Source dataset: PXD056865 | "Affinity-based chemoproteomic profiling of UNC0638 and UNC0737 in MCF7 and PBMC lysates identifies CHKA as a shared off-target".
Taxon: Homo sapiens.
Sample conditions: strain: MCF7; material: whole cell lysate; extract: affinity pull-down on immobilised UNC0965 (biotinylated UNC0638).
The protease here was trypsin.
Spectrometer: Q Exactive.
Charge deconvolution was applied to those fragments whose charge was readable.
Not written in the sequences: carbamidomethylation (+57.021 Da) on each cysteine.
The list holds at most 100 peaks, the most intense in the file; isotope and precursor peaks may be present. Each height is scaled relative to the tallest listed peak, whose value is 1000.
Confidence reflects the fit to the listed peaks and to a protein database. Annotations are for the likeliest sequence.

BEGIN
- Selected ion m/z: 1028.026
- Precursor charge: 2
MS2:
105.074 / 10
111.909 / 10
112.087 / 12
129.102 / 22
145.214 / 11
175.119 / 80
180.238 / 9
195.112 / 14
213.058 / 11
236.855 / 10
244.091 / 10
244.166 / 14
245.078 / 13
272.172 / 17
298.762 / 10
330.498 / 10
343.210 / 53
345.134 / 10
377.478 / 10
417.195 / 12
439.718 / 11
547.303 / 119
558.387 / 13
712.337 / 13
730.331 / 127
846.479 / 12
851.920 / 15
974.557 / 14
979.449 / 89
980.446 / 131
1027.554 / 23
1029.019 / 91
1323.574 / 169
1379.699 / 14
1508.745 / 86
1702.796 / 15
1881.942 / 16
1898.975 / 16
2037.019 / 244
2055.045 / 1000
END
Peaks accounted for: y1 +R (175.119) | y4 +IMQ (547.303) | y11 (1379.699) | y14 +PPE (1702.796) | y14++ (851.920) | y16 +PV (1898.975) | b8 (846.479) | b9 +Q (974.557) | b13 (1508.745) | y3-NH3 (417.195) | y16-NH3 (1881.942) | parent (2055.045) | imm(R-NH3) (112.087)
Rank 1: RPVPPEVAQQYQDIMQR
Estimated confidence: 90%
Formula: C89H143N27O27S; Bond coverage: 7 of 16; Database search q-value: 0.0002; Observed mass: 2054.037 Da; Stretches of unproven order: P2-V3, P4-E6, V7-A8, Q10-D13, I14-Q16